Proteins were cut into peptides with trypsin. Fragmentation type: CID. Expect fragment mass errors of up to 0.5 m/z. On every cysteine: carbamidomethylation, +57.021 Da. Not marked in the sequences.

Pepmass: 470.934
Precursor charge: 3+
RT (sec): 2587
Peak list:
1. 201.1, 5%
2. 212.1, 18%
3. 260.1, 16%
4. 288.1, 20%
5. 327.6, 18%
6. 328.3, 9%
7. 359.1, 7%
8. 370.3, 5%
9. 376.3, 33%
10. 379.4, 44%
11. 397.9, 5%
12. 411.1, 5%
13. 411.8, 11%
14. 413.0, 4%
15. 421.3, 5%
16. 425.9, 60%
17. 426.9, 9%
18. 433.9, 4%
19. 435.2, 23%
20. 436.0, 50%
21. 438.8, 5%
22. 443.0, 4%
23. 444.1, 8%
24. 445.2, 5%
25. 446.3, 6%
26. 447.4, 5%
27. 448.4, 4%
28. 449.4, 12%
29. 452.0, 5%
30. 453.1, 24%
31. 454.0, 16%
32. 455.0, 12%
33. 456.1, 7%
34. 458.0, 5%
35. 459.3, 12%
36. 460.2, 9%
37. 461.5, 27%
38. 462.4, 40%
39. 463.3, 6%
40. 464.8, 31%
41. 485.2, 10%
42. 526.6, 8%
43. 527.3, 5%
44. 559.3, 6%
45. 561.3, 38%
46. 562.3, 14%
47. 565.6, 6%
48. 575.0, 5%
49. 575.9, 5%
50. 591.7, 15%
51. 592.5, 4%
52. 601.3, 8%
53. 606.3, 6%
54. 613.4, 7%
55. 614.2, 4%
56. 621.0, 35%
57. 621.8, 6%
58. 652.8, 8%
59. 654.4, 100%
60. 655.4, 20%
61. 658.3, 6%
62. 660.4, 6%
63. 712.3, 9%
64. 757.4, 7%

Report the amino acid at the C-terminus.
R = arginine.

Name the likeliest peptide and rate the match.
GIMRPVPVSDALR (99%)

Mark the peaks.
288.1 [y2], 359.1 [y3], 561.3 [y5], 660.4 [y6], 757.4 [y7], 379.4 [y7++], 621.0 [y11++], 654.4 [b6], 327.6 [b6++], 376.3 [b7++], 425.9 [b8++], 464.8 [precursor-H2O+++], 655.4 [b6 13C]

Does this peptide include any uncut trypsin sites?
No missed sites.

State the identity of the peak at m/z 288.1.
m/z 288.1 is identified as y2, representing the last 2 residues (LR), charge 1+.

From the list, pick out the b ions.
b6, b7 and b8.

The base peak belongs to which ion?
m/z 654.4 is labelled b6, which refers to the first 6 residues (GIMRPV), charge 1+.